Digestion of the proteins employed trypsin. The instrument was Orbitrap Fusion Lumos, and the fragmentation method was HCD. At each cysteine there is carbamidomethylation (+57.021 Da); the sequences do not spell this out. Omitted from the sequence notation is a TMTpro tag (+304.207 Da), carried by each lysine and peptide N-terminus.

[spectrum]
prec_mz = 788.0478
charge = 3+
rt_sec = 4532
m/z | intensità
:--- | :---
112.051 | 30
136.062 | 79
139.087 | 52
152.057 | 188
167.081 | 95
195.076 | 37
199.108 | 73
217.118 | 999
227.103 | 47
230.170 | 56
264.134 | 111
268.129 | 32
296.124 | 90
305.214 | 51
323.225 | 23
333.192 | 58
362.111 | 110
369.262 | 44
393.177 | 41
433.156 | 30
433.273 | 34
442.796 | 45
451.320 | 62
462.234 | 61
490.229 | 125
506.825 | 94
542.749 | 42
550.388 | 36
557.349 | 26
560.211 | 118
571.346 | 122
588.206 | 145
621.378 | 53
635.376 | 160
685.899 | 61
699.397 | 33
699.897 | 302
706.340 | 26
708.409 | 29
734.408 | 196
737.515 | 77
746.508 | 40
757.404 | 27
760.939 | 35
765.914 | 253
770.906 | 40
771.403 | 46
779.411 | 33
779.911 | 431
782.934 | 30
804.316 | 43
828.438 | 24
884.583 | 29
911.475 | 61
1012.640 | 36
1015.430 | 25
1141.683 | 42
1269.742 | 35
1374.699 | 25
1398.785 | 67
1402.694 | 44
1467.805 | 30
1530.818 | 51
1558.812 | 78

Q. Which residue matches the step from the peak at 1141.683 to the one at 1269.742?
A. The gap amounts to 128.059; the matching residue is glutamine (Q) at residue mass 128.059.

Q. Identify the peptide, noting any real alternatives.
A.
1. KFQEQECPPS[+79.9663]PEPT 99%

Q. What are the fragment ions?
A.
| m/z | ion |
|---|---|
| 199.108 | y2-H2O |
| 217.118 | y2 |
| 227.103 | PE internal |
| 305.214 | whole tag |
| 362.111 | PPS[+79.9663] internal |
| 369.262 | b1^2 |
| 442.796 | b2^2 |
| 506.825 | b3^2 |
| 571.346 | b4^2 |
| 588.206 | PPS[+79.9663]PE internal |
| 635.376 | b5^2 |
| 699.897 | b6^2 |
| 706.340 | y7-H3PO4 |
| 737.515 | b1 |
| 770.906 | b7-H2O^2 |
| 771.403 | b7-NH3^2 |
| 779.911 | b7^2 |
| 804.316 | y7 |
| 828.438 | b8^2 |
| 884.583 | b2 |
| 911.475 | b10-H3PO4^2 |
| 1012.640 | b3 |
| 1141.683 | b4 |
| 1269.742 | b5 |
| 1398.785 | b6 |
| 1530.818 | a7 |
| 1558.812 | b7 |

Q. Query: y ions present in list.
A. y2 and y7.